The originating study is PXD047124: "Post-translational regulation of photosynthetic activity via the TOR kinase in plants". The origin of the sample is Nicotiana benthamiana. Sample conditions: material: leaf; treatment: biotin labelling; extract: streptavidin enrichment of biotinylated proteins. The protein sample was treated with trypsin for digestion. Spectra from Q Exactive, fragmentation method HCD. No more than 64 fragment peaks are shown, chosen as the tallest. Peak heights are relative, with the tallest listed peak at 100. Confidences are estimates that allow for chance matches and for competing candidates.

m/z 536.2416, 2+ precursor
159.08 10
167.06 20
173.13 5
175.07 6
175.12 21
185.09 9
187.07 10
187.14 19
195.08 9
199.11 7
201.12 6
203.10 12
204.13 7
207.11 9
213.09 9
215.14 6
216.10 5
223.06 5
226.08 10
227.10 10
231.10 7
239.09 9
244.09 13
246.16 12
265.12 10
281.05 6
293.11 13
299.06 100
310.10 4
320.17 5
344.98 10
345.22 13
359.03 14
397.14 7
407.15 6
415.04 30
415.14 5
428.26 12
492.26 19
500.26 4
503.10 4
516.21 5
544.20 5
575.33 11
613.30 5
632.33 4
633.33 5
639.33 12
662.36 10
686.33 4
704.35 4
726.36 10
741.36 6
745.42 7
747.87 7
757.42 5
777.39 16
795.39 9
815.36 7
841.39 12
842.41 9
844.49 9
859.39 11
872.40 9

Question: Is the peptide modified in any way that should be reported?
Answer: Yes. To report: oxidation on M6.

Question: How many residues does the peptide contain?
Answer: It contains 9 residues.

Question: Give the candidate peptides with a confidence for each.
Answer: {"ETDSFM(ox)VAR": "high, 99%"}

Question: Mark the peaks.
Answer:
| m/z | ion |
|---|---|
| 175.12 | y1 |
| 203.10 | a2 |
| 213.09 | b2-H2O |
| 231.10 | b2 |
| 246.16 | y2 |
| 320.17 | y5(2+) |
| 345.22 | y3 |
| 415.14 | b4-H2O |
| 428.26 | y4-CH4SO |
| 492.26 | y4 |
| 575.33 | y5-CH4SO |
| 639.33 | y5 |
| 662.36 | y6-CH4SO |
| 726.36 | y6 |
| 777.39 | y7-CH4SO |
| 841.39 | y7 |

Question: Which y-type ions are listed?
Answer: y1, y2, y3, y4, y5, y6 and y7.

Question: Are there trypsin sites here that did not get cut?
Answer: Zero missed sites.